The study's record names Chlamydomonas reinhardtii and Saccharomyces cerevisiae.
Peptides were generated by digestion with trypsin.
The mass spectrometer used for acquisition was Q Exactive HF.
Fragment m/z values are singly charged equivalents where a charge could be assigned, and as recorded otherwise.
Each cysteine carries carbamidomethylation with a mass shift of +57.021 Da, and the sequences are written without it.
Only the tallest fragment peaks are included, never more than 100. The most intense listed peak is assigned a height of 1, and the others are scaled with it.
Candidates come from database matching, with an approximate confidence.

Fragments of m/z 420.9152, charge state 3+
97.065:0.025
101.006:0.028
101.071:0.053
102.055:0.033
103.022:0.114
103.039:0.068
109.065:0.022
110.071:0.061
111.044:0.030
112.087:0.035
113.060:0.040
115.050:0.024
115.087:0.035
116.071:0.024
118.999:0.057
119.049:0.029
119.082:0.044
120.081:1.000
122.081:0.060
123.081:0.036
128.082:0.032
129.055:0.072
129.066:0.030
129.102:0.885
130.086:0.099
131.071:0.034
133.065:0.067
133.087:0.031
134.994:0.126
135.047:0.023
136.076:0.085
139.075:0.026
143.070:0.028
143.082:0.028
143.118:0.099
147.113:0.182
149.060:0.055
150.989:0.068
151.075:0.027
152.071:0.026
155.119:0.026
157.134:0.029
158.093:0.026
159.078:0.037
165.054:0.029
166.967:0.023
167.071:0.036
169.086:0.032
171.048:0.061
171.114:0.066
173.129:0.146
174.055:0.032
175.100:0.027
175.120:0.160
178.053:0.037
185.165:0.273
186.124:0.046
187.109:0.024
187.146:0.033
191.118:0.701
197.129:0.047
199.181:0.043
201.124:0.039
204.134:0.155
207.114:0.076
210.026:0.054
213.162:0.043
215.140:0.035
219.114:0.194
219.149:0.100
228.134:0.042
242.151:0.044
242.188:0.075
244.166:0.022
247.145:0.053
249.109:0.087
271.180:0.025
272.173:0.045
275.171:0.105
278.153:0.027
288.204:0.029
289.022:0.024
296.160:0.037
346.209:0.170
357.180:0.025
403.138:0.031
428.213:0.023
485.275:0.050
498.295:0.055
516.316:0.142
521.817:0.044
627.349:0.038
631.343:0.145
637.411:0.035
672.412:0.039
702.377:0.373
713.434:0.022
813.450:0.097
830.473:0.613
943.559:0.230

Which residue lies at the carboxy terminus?
K = lysine.

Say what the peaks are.
mz,ion
101.071,int AG-CO
115.087,int AA-CO
120.081,immonium F
129.066,int AG
129.102,y1-H2O
130.086,y1-NH3
143.082,int AA
143.118,int GI-CO
147.113,y1
171.114,int GI
185.165,int VI-CO
186.124,y2-H2O
187.109,y2-NH3
191.118,a2
204.134,y2
213.162,int VI
219.114,b2
219.149,int FV-CO
242.151,int GIA
242.188,int IK
247.145,int FV
271.180,b5-H2O²⁺
275.171,y3
346.209,y4
357.180,int ADGI
485.275,b10-NH3²⁺
516.316,y6
521.817,y11²⁺
631.343,y7
702.377,y8
813.450,y9-NH3
830.473,y9
943.559,y10

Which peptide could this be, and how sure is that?
AFVIKADGIAAGK
Confidence: confident, 99%

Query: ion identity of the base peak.
m/z 120.081 is assigned as immonium F, that is, the immonium ion of phenylalanine.

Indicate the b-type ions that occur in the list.
b2.